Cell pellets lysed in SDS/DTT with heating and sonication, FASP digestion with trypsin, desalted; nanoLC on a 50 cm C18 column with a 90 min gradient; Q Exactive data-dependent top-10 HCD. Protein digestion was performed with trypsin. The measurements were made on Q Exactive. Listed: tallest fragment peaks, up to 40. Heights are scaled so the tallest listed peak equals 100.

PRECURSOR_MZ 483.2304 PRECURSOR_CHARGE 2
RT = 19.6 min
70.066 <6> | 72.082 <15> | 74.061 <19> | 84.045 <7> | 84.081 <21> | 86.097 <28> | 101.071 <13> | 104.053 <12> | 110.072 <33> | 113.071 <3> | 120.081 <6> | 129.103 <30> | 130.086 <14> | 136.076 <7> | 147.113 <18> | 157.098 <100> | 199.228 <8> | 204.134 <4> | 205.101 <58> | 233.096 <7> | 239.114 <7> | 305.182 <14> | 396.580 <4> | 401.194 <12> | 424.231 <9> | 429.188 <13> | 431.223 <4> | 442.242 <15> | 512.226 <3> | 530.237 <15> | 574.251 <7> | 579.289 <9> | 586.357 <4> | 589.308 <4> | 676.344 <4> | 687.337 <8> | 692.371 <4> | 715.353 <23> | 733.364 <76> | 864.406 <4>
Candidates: {"TMGSFHTGK": "99%"}
Elemental formula: C41H64N12O13S
Calculated mass: 964.4437 Da
Mass error: +2.7 ppm
Intensity explained: 60%
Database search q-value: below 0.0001
Protein: Imidazolonepropionase (hutI, A0A0B7H2H9)
Residues: 371-379
Observed mass: 964.446 Da
Peak labels: 74.06: a1, 84.08: immonium K-NH3, 104.05: immonium M, 110.07: immonium H, 120.08: immonium F, 129.10: y1-H2O, 130.09: y1-NH3, 147.11: y1, 204.13: y2, 205.10: a2, 233.10: b2, 239.11: internal-HT, 305.18: y3, 424.23: y4-H2O, 429.19: internal-GSFH, 442.24: y4, 589.31: y5, 676.34: y6, 715.35: y7-H2O, 733.36: y7, 864.41: y8